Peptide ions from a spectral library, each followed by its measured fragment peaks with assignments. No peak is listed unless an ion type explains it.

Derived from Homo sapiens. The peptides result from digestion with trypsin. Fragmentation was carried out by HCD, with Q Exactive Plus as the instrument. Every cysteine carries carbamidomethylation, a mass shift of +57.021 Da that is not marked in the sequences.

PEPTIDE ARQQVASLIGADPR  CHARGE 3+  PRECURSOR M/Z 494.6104
171.113 27 int. VA
173.128 67 int. SL-CO
175.119 127 y(1)
183.112 34 int. SL-H2O
199.180 154 int. LI-CO
201.122 45 int. SL
227.175 43 int. LI
242.634 34 b(4)++
272.171 999 y(2)
484.263 84 b(4)
515.259 264 y(5)
583.332 67 b(5)
628.336 596 y(6)
723.389 180 b(7)-H2O
741.400 273 b(7)
826.492 112 a(8)
854.483 324 b(8)
Confidence: 0.99